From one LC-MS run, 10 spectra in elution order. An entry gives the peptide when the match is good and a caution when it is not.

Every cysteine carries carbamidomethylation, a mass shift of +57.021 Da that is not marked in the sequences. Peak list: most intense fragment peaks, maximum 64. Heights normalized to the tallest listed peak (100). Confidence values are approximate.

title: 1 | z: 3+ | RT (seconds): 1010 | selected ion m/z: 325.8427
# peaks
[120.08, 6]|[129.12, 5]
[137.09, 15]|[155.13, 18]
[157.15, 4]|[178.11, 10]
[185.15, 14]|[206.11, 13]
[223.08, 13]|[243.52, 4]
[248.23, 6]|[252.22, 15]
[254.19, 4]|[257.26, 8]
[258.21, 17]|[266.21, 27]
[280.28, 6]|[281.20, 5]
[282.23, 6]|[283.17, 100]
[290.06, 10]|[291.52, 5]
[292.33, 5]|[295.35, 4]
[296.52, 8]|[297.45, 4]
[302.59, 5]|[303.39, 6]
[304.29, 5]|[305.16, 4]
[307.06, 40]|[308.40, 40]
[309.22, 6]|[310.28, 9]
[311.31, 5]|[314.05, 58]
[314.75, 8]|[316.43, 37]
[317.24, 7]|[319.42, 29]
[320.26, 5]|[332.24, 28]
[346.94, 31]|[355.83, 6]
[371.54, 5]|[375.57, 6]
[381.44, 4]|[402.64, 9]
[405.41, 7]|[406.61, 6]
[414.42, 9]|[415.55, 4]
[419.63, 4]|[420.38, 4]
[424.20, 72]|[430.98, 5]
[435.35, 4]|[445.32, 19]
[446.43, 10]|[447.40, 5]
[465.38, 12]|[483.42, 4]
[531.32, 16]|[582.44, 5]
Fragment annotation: 185.15 y1 +R[+10.0083] | 332.24 y2 +F | 445.32 y3 +I | 582.44 y4 +H | 355.83 y5^2 +Q | 424.20 y6^2 +H | 307.06 y7^3 +A | 129.12 b2 +GA | 531.32 b5 +HQH | 178.11 b5^3 | 266.21 b3 or b5^2 | 120.08 imm. F
Peptide matches:
* GAHQHIFR[+10.0083] | 99%
Bonds covered: 7 of 7
Protein's organism: Staphylococcus aureus

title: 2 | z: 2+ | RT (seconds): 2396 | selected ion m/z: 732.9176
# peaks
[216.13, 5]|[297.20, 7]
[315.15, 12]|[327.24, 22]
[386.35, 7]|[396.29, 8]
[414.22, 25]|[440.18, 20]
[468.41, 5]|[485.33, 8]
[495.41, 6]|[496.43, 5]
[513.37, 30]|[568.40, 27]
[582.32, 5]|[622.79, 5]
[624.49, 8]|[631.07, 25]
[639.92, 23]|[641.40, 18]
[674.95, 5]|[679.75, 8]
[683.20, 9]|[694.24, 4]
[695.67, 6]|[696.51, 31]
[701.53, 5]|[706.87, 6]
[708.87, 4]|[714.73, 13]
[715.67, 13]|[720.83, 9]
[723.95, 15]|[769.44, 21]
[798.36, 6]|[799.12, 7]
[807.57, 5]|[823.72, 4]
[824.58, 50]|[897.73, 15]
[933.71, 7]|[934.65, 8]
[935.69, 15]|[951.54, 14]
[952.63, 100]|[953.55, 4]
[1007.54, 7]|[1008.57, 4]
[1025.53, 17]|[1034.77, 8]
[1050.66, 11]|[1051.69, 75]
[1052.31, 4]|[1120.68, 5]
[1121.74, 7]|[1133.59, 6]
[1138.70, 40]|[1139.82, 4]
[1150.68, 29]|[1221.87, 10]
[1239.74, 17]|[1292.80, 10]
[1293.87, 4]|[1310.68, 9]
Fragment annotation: 327.24 y3 +TAK[+8.0142] | 568.40 y5 +QL | 696.51 y6 +Q | 824.58 y7 +Q | 952.63 y8 +Q | 1051.69 y9 +V | 1150.68 y10 +V | 639.92 y11^2 +Q | 315.15 b3 +VSQ | 414.22 b4 +V | 513.37 b5 +V | 641.40 b6 +Q | 769.44 b7 +Q | 1025.53 b9 +QQ | 1138.70 b10 +L | 1239.74 b11 +T | 1310.68 b12 +A | 807.57 y7-17 | 934.65 y8-18 | 1133.59 y10-17 | 631.07 y11-18^2 | 297.20 b3-18 | 396.29 b4-18 | 495.41 b5-18 | 1007.54 b9-18 | 1120.68 b10-18 | 1121.74 b10-17 | 1292.80 b12-18 | 386.35 a4 | 485.33 a5 | 723.95 p-18^2 | 953.55 y8 M+1 | 1139.82 b10 M+1
Peptide matches:
* VSQVVQQQQLTAK[+8.0142] | 99%
Bonds covered: 11 of 12
Protein's organism: Staphylococcus aureus

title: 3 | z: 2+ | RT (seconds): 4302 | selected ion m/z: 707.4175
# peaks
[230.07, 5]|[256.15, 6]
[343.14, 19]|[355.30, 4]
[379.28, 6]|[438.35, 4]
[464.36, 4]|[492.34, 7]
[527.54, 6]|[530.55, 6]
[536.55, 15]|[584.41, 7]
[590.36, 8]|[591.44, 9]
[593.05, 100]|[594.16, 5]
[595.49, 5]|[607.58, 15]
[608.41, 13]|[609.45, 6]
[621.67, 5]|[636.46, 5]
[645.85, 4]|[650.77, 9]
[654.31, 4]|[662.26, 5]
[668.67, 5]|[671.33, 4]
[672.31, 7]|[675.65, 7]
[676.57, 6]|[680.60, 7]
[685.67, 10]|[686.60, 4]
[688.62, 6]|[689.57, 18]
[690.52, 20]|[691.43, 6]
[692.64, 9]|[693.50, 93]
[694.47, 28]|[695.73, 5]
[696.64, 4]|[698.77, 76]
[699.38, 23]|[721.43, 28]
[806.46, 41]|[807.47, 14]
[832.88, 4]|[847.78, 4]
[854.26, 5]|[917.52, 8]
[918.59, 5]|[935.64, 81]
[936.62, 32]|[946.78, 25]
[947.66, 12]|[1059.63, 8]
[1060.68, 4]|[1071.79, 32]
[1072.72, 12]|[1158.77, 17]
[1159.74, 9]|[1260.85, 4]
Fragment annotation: 256.15 y2 +TK[+8.0142] | 355.30 y3 +V | 693.50 y6 +PQL | 806.46 y7 +I | 935.64 y8 +E | 1071.79 y9 +K[+8.0142] | 536.55 y9^2 | 593.05 y10^2 +L | 650.77 y11^2 +D | 230.07 b2 +ND | 343.14 b3 +L | 608.41 b5 +K[+8.0142]E | 721.43 b6 +I | 1059.63 b9 +PQL | 1158.77 b10 +V | 590.36 b5-18 | 591.44 b5-17 | 698.77 p-18^2 | 609.45 b5 M+1 | 694.47 y6 M+1 | 807.47 y7 M+1 | 936.62 y8 M+1 | 1060.68 b9 M+1 | 1072.72 y9 M+1 | 1159.74 b10 M+1
Peptide matches:
* NDLK[+8.0142]EIPQLVTK[+8.0142] | 99%
Bonds covered: 8 of 11
Protein's organism: Staphylococcus aureus

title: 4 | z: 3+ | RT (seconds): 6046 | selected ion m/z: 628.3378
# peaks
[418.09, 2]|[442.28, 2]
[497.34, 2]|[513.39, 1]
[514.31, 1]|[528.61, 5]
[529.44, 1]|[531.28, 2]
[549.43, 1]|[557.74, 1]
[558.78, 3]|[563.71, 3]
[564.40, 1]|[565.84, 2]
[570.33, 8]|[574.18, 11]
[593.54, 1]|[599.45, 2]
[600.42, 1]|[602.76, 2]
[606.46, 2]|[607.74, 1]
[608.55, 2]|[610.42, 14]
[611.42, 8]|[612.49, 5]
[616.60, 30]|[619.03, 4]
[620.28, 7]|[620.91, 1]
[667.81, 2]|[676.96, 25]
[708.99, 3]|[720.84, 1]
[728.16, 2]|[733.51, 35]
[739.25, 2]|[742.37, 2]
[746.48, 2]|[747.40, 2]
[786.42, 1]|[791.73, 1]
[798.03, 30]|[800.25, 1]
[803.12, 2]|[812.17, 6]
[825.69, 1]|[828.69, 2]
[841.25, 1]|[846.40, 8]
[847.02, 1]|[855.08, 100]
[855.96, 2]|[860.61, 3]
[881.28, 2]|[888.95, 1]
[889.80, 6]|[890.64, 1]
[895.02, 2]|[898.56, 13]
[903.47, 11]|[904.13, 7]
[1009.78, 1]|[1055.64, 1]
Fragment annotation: 528.61 y8^2 | 563.71 y9^2 +A | 620.28 y10^2 +L | 676.96 y11^2 +L | 733.51 y12^2 +L | 798.03 y13^2 +E | 855.08 y14^2 +N | 570.33 y14^3 | 898.56 y15^2 +S | 599.45 y15^3
Peptide matches:
* SSNELLLATEYLEK[+8.0142]EK[+8.0142] | 99%
Bonds covered: 8 of 15
Protein's organism: Staphylococcus aureus

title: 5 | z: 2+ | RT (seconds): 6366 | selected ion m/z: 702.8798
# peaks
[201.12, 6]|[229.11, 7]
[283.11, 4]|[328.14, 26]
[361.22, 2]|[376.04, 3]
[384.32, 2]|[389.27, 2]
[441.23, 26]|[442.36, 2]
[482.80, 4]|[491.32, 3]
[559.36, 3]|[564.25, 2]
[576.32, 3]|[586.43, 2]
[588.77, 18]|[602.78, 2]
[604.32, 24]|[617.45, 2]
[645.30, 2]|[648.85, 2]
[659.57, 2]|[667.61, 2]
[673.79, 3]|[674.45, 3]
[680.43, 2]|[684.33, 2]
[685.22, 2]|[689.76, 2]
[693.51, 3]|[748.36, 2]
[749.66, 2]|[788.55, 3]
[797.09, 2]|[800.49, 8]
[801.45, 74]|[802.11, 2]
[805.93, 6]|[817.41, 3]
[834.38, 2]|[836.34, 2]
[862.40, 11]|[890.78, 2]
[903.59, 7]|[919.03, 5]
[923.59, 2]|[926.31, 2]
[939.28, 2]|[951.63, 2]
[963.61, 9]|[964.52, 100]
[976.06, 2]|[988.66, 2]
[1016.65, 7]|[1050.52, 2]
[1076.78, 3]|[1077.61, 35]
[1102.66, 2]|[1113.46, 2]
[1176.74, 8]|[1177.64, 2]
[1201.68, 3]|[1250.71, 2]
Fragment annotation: 801.45 y7 | 964.52 y8 +Y | 482.80 y8^2 | 1077.61 y9 +I | 1176.74 y10 +V | 588.77 y10^2 | 229.11 b2 +DI | 328.14 b3 +V | 441.23 b4 +I | 604.32 b5 +Y | 1050.52 b9 | 684.33 b6-17 | 201.12 a2 | 576.32 a5 | 442.36 b4 M+1 | 1177.64 y10 M+1
Peptide matches:
* DIVIYPDAYSIK[+8.0142] | 99%
Bonds covered: 5 of 11
Protein's organism: Staphylococcus aureus

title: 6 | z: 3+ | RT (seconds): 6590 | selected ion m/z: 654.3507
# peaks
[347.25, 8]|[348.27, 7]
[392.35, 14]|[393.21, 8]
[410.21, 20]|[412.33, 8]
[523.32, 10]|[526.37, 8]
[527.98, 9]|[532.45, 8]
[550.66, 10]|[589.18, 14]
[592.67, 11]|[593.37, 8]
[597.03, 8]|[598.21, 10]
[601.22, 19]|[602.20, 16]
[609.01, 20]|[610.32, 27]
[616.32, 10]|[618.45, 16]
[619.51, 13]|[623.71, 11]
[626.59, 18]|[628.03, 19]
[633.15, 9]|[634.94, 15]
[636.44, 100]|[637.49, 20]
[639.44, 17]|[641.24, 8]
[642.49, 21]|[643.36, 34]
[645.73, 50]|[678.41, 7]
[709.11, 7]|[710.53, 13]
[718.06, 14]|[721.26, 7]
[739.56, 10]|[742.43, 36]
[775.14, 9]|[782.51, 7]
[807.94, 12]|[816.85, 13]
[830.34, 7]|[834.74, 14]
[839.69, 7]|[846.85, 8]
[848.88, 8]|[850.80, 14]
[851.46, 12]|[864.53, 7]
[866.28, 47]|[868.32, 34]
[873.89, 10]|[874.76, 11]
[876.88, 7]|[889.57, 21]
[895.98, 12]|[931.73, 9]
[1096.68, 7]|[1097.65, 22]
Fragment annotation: 643.36 y5 | 742.43 y6 +V | 889.57 y7 +F | 718.06 y12^2 | 775.14 y13^2 +N | 931.73 y16^2 +IVT | 610.32 b11^2 | 839.69 b15^2 | 527.98 b10-18^2
Peptide matches:
* VIVTNSIDETFVPYVEK[+8.0142] | 80%

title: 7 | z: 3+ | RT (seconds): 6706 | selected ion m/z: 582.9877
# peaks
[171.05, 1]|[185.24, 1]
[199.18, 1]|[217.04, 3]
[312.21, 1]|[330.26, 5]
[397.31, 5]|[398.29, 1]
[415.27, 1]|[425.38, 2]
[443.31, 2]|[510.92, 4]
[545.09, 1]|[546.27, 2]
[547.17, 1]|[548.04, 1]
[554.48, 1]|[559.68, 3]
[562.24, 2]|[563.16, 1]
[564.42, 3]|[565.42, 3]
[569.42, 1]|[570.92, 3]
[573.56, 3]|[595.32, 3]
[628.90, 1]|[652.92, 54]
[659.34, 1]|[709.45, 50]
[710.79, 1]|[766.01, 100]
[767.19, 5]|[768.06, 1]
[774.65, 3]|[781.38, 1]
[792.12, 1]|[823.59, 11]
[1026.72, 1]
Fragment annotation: -
Peptide matches: no peptide assigned

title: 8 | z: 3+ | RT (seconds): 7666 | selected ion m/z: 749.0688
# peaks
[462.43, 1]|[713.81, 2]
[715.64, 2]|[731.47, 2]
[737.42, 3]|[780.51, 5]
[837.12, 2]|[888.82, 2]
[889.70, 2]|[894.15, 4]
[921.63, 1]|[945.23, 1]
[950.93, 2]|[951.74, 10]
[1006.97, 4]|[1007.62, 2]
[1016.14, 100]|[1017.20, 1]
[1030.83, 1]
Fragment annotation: 737.42 y13^2 | 780.51 y14^2 +S | 894.15 y16^2 +NL | 951.74 y17^2 +D | 1016.14 y18^2 +E | 1006.97 y18-18^2
Peptide matches:
* TIEDNLSELILDGNQIEGK[+8.0142]K[+8.0142] | 90%
Bonds covered: 5 of 19
Protein's organism: Staphylococcus aureus

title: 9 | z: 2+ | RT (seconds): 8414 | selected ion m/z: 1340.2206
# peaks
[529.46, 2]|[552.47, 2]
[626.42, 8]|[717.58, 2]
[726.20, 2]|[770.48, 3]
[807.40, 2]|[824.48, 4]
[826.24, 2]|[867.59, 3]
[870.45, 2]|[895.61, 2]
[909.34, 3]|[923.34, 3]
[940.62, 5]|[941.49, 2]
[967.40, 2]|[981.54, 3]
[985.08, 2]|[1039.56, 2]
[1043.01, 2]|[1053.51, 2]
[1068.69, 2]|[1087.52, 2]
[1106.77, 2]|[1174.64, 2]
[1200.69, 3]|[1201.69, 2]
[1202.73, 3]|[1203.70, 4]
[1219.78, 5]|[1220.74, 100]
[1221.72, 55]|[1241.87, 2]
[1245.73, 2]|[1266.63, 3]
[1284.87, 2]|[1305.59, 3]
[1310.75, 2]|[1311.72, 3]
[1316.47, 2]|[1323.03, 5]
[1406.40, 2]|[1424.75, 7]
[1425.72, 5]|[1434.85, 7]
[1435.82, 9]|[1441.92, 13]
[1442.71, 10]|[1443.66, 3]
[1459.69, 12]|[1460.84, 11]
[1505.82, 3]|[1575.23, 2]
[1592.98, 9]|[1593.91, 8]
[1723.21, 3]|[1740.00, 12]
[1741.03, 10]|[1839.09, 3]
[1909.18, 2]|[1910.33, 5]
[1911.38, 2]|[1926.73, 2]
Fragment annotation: 529.46 y4 | 626.42 y5 +P | 867.59 y7 +LQ | 1220.74 y10 +PQQ | 1434.85 y12 +TI | 1505.82 y13 +A | 1592.98 y14 +S | 1740.00 y15 +F | 870.45 y15^2 | 1839.09 y16 +V | 770.48 b7 | 940.62 b9 +AV | 1087.52 b10 +F | 1174.64 b11 +S | 1245.73 b12 +A | 1459.69 b14 +TI | 1202.73 y10-18 | 1203.70 y10-17 | 824.48 b8-17 | 923.34 b9-17 | 1441.92 b14-18 | 941.49 b9 M+1 | 1221.72 y10 M+1 | 1460.84 b14 M+1 | 1593.91 y14 M+1 | 1741.03 y15 M+1
Peptide matches:
* LEDNANIAVFSATIPQQLQPFLNK[+8.0142] | 90%
Bonds covered: 10 of 23
Protein's organism: Staphylococcus aureus

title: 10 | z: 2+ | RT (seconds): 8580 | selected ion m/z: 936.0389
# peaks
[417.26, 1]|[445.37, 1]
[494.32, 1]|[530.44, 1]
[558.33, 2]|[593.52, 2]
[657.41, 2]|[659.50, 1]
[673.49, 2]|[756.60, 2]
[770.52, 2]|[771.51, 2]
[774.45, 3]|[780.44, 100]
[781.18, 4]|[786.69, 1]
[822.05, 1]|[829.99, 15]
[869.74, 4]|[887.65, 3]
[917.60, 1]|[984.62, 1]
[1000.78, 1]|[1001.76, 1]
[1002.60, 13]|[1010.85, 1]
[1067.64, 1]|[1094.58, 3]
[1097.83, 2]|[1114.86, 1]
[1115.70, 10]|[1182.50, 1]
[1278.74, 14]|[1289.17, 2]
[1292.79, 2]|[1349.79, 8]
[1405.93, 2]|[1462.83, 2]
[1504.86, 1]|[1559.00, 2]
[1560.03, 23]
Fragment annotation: 530.44 y4 | 659.50 y5 +E | 774.45 y6 +D | 887.65 y7 +L | 1002.60 y8 +D | 1115.70 y9 +I | 558.33 y9^2 | 1278.74 y10 +Y | 1349.79 y11 +A | 1560.03 y13 +PL | 780.44 y13^2 | 829.99 y14^2 +V | 593.52 b6 | 869.74 b8 +YI | 1097.83 b10 +DL | 1504.86 b13 +DEY
Peptide matches:
* VLVPLAYIDLDEYVLK[+8.0142] | 50%
* VIVPLAYIDLDEYVLK[+8.0142] | 50%
I/L variants: identical fragment masses.

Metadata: Species: Staphylococcus aureus subsp. aureus str. Newman. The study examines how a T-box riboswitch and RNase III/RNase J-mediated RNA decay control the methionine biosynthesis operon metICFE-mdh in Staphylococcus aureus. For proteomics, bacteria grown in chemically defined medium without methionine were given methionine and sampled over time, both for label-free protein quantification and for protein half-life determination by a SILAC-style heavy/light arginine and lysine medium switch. Cleaved with trypsin. Fragmentation by CID. The fragment scans are low resolution (about ±0.5 m/z).